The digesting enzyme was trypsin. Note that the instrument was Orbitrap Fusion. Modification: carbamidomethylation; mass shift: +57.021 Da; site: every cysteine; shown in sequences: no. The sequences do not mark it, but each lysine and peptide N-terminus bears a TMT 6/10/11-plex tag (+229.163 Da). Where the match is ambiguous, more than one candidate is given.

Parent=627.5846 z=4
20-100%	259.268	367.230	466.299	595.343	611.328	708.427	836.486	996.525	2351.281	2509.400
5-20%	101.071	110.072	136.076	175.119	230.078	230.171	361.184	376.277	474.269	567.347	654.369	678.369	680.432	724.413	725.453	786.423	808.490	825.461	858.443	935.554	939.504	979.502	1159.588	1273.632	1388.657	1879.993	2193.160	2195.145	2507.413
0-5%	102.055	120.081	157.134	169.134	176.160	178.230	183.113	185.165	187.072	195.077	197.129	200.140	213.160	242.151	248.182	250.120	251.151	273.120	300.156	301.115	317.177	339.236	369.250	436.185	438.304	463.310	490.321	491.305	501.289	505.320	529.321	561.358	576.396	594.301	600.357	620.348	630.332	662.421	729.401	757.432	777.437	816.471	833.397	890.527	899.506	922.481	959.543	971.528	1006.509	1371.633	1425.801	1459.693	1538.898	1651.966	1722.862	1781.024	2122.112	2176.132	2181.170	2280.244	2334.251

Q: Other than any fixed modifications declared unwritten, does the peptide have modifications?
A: No.

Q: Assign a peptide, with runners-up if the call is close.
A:
1) HVEIQVLADNYGNTIHLGER 0.99

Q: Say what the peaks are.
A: 101.071 -> imm(Q), 102.055 -> imm(E), 110.072 -> imm(H), 136.076 -> imm(Y), 175.119 -> y1, 185.165 -> internal VL-CO, 187.072 -> internal AD, 213.160 -> internal VL, 230.078 -> internal DN, 230.171 -> whole tag, 242.151 -> internal IQ, 251.151 -> internal IH, 273.120 -> internal GNT, 300.156 -> internal LAD, 301.115 -> internal ADN, 339.236 -> a1, 361.184 -> y3, 367.230 -> b1, 436.185 -> internal YGNT, 438.304 -> a2, 466.299 -> b2, 474.269 -> y4, 567.347 -> a3, 594.301 -> y5-NH3, 595.343 -> b3, 611.328 -> y5, 680.432 -> a4, 708.427 -> b4, 724.413 -> y6, 808.490 -> a5, 825.461 -> y7, 836.486 -> b5, 922.481 -> y8-NH3, 935.554 -> b6, 939.504 -> y8, 979.502 -> y9-NH3, 996.525 -> y9, 1159.588 -> y10, 1273.632 -> y11, 1371.633 -> y12-NH3, 1388.657 -> y12, 1459.693 -> y13, 1879.993 -> b15-NH3

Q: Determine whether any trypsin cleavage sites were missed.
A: It has none.